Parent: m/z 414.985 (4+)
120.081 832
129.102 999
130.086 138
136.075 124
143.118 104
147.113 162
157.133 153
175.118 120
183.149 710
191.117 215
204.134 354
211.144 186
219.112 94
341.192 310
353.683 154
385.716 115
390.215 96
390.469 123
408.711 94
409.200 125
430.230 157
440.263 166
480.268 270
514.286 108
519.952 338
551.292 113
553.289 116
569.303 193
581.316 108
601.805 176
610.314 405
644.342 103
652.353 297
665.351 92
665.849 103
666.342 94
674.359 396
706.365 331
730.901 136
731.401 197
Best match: VPLKNGTLQHEVHGK
P(correct): 99%
Molecular formula: C73H121N23O21; Backbone bonds with an ion: 11 of 14; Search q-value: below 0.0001; Measured neutral mass: 1655.911 Da; Residues the ladder does not order: G6-Q9
Ions assigned:
120.081 832 unknown
129.102 999 y1-H2O
130.086 138 y1-NH3
136.075 124 unknown
143.118 104 unknown
147.113 162 y1
157.133 153 unknown
175.118 120 unknown
183.149 710 unknown
191.117 215 unknown
204.134 354 y2
211.144 186 b4-NH3++
219.112 94 unknown
341.192 310 y3
353.683 154 y6++
385.716 115 unknown
390.215 96 y14++++
390.469 123 y14++++ isotope
408.711 94 y7-H2O++
409.200 125 y7-NH3++
430.230 157 unknown
440.263 166 y4
480.268 270 unknown
514.286 108 unknown
519.952 338 y14+++
551.292 113 y5-H2O
553.289 116 y10++
569.303 193 y5
581.316 108 unknown
601.805 176 y11-NH3++
610.314 405 y11++
644.342 103 unknown
652.353 297 unknown
665.351 92 y12-H2O++
665.849 103 y12-NH3++
666.342 94 unknown
674.359 396 y12++
706.365 331 y6
730.901 136 y13++
731.401 197 y13++ isotope

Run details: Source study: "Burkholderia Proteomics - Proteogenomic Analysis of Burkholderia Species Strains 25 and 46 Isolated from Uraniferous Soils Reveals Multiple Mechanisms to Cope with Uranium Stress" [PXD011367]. Sampled organism(s): Burkholderia sp. H5.7(2011). Sample conditions: strain: SRS-46; genome: SAMN08567954; material: cells; treatment: uranyl nitrate; dose: 1000 µM uranium; time: 1 day; medium: 4 M medium with 0.04% yeast extract. Digestion of the proteins employed trypsin. MS instrument: Q Exactive.